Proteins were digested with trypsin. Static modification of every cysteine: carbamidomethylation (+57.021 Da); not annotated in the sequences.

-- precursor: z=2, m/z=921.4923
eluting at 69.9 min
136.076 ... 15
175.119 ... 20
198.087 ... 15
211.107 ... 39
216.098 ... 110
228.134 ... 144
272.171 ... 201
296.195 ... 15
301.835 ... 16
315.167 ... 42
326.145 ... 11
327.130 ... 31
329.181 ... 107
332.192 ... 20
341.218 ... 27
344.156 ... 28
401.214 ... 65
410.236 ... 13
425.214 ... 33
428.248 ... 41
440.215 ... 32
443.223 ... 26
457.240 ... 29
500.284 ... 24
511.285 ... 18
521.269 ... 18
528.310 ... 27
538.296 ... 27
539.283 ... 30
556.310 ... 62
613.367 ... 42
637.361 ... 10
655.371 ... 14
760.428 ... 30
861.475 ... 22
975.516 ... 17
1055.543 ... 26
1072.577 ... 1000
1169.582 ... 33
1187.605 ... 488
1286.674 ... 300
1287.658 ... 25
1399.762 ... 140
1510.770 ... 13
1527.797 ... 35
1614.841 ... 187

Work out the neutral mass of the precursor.
(m/z − 1.00728) × 2 = 1840.970 Da.

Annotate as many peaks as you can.
175.119	y1 +R
272.171	y2 +P
401.214	y3 +E
500.284	y4 +V
613.367	y5 +L
760.428	y6 +F
861.475	y7 +T
975.516	y8 +N
1072.577	y9 +P
1187.605	y10 +D
1286.674	y11 +V
1399.762	y12 +L
1527.797	y13 +Q
1614.841	y14 +S
228.134	b2 +VQ
315.167	b3 +S
443.223	b4 +Q
556.310	b5 +L
655.371	b6 +V
1055.543	y9-NH3
1169.582	y10-H2O
1510.770	y13-NH3
211.107	b2-NH3
425.214	b4-H2O
538.296	b5-H2O
539.283	b5-NH3
637.361	b6-H2O
528.310	a5
198.087	int. QS-H2O
216.098	int. QS
326.145	int. QSQ-H2O
327.130	int. DPN
329.181	int. SQL
341.218	int. QLV
344.156	int. QSQ
428.248	int. SQLV
457.240	int. QSQL

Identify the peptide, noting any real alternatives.
VQSQLVDPNTFLVEPR (secure)